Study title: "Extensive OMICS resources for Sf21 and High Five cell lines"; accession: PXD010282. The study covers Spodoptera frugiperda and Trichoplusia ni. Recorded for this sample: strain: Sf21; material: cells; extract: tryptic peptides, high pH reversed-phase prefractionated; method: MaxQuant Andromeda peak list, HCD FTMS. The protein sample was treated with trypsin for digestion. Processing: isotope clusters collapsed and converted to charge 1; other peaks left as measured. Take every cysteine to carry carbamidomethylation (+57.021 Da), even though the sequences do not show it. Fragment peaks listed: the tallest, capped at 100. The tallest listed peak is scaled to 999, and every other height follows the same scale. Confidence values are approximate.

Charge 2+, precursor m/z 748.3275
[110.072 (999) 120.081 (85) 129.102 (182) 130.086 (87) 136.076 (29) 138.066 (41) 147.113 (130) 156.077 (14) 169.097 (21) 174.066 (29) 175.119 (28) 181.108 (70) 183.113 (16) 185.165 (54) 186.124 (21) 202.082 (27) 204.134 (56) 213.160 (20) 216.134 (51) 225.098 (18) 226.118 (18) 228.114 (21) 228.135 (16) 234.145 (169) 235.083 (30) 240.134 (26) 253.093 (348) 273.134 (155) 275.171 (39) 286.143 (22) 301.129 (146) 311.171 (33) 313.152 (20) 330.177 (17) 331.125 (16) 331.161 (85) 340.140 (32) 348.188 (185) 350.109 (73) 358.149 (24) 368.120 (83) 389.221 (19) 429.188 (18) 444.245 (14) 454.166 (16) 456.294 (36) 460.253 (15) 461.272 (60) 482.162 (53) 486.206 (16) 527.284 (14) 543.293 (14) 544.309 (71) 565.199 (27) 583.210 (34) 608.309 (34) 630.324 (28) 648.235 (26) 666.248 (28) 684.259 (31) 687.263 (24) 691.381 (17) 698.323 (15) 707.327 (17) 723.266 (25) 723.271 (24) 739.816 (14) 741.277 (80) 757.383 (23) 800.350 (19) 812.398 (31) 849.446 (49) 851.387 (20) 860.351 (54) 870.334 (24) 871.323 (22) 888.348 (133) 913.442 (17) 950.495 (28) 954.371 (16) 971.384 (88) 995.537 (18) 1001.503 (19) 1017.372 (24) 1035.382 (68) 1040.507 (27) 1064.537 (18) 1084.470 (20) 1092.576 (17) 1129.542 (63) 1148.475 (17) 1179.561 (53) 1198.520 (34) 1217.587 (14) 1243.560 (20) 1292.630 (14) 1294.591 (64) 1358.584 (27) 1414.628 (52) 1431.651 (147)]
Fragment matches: 110.072 -> imm(H) | 120.081 -> imm(F) | 129.102 -> y1-H2O | 130.086 -> y1-NH3 | 147.113 -> y1 | 202.082 -> int. NS | 216.134 -> y2-H2O | 225.098 -> a2 | 228.135 -> int. IN | 234.145 -> y2 | 235.083 -> b2-H2O | 253.093 -> b2 | 330.177 -> y3-H2O | 331.125 -> int. DNT | 331.161 -> y3-NH3 | 348.188 -> y3 | 350.109 -> b3-H2O | 368.120 -> b3 | 444.245 -> y4-NH3 | 454.166 -> a4 | 461.272 -> y4 | 482.162 -> b4 | 544.309 -> y5-CH4SO | 565.199 -> b5-H2O | 583.210 -> b5 | 608.309 -> y5 | 666.248 -> b6-H2O | 684.259 -> b6 | 691.381 -> y6-CH4SO | 723.271 -> b7-H2O | 739.816 -> prec-NH3++ | 741.277 -> b7 | 812.398 -> y7 | 849.446 -> y8-CH4SO | 860.351 -> a8 | 870.334 -> b8-H2O | 871.323 -> b8-NH3 | 888.348 -> b8 | 913.442 -> y8 | 950.495 -> y9-CH4SO | 971.384 -> b9-CH4SO | 1017.372 -> b9-H2O | 1035.382 -> b9 | 1064.537 -> y10-CH4SO | 1084.470 -> b10-CH4SO | 1148.475 -> b10 | 1179.561 -> y11-CH4SO | 1198.520 -> b11-CH4SO | 1243.560 -> y11 | 1294.591 -> y12-CH4SO | 1358.584 -> y12
Plausible peptides:
- HDDNTTGFM[Oxidation]INSK - firm
PTMs: oxidation on M9
Chemical formula: C61H94N18O24S
Explained intensity: 70%
Observed mass: 1494.640 Da
Order taken from the database: none